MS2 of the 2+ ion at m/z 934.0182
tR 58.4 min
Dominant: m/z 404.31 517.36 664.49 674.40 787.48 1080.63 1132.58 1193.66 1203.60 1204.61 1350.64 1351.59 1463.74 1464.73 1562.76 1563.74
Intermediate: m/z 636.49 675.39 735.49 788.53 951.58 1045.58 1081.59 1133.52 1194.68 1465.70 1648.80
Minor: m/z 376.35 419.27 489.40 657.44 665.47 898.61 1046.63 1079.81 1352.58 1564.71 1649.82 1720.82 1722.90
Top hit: (+304.21)-VLFASEEIPASPFR (prob. 0.99)
PTMs: an iTRAQ 8-plex tag on the N-terminus | Chemical formula: C80[13C]7H135N20[15N]O24 | Error: +1.3 ppm | Share of listed intensity explained: 86% | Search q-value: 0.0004 | Order not shown by the fragments: P9-S11, P12-R14
Identified fragments:
y3	419.27
y6	674.40
y7	787.48
y9	1045.58
y10	1132.58
y11	1203.60
y12	1350.64
y13	1463.74
b1	404.31
b2	517.36
b3	664.49
b4	735.49
b6	951.58
b7	1080.63
b8	1193.66
y6-NH3	657.44
y8-H2O	898.61
a1	376.35
a2	489.40
a3	636.49
b3 iso1	665.47
y6 iso1	675.39
y7 iso1	788.53
y9 iso1	1046.63
b7 iso1	1081.59
y10 iso1	1133.52
b8 iso1	1194.68
y11 iso1	1204.61
y12 iso1	1351.59
y13 iso1	1464.73

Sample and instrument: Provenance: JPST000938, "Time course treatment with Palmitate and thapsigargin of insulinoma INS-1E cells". The analysed material came from Rattus rattus. Experimental condition: material: INS-1E insulinoma cells; strain: INS-1E. Digestion enzyme: trypsin. Instrument: LTQ Orbitrap Velos, CID. Fragment masses are of low resolution, good to about 0.5 m/z.